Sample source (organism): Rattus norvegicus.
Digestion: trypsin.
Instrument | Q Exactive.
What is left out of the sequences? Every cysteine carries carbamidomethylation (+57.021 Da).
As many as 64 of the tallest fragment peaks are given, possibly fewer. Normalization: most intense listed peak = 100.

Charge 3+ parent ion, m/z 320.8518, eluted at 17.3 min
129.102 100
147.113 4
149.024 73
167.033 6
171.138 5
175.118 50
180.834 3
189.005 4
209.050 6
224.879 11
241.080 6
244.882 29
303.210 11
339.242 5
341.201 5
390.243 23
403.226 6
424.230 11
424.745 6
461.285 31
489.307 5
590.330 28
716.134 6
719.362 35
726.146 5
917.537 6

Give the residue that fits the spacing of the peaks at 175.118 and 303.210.
The separation is 128.092, consistent with lysine (K) at residue mass 128.095.

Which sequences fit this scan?
LKEEASKR (very strong)

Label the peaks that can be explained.
175.118 y1; 719.362 y6; 461.285 y4; 590.330 y5; 390.243 y3; 303.210 y2; 424.230 y7++

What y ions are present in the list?
y1, y2, y3, y4, y5, y6 and y7.

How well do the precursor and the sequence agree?
By calculation the m/z is 320.8539, which means an error of -6.7 ppm.

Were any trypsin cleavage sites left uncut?
After K2 and K7; 2 in total.

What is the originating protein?
Structural maintenance of chromosomes protein 1A (Smc1a, Q9Z1M9), residues 378 to 385 (shared; other genes: 1).